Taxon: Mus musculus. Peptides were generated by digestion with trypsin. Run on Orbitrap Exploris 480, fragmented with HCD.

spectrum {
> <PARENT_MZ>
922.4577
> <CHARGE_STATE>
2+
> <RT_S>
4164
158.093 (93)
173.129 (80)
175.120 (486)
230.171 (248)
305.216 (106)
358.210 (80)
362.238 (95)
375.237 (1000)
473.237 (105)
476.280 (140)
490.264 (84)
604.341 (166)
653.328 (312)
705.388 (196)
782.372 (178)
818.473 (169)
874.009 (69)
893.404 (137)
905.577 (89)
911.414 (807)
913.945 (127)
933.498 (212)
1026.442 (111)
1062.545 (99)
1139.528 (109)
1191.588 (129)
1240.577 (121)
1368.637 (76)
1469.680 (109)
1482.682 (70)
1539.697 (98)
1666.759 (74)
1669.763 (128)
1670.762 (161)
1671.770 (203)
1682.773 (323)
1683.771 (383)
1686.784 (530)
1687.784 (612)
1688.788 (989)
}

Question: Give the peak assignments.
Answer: y3 = 375.237, y7 = 911.414, y1 = 175.120, y5 = 653.328, b6 = 933.498, b4 = 705.388, y6 = 782.372, b5 = 818.473, b3 = 604.341, b2 = 476.280, y7-H2O = 893.404, b8 = 1191.588, precursor-NH3++ = 913.945, y10 = 1240.577, y8 = 1026.442, y9 = 1139.528, b10 = 1469.680, tag ion = 305.216, y4-NH3 = 473.237, b7 = 1062.545, b11-NH3 = 1539.697, b1 = 362.238, y1-NH3 = 158.093, y4 = 490.264, y3-NH3 = 358.210, y11 = 1368.637, y12 = 1482.682

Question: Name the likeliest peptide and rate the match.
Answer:
  (+304.21)-GNQTIDEEYDSIR: firm, 99%

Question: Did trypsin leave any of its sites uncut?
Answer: No site was missed.

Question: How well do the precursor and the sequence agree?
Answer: Theoretical m/z = 922.4533, thus error = +4.8 ppm.

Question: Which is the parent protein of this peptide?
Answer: Proton myo-inositol cotransporter (Slc2a13, Q3UHK1), residues 273 to 285.